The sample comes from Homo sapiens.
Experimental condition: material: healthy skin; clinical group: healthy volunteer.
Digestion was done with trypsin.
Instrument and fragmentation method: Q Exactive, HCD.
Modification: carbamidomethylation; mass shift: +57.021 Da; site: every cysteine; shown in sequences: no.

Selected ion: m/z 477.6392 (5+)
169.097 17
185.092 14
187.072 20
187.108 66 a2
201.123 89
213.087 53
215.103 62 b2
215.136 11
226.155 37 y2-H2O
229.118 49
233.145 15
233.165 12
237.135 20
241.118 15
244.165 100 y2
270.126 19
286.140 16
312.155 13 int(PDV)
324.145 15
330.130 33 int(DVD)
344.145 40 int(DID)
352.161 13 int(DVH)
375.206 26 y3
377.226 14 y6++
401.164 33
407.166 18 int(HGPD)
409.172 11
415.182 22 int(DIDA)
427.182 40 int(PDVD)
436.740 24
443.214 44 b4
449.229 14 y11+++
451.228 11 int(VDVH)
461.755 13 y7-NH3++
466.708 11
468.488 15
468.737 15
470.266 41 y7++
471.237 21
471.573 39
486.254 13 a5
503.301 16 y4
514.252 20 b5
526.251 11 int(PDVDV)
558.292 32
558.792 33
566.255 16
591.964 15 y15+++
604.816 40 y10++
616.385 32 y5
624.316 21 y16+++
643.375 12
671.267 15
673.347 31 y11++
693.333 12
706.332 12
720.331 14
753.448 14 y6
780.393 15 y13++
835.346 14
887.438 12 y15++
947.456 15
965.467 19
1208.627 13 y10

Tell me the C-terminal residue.
Lysine, i.e. K.

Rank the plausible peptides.
VDIDAPDVDVHGPDWHLKMPK (almost certain)

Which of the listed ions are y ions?
y2, y3, y4, y5, y6, y7, y10, y11, y13, y15 and y16.

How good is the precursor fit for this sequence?
The mass error is -1.4 ppm, as the calculated m/z is 477.6399.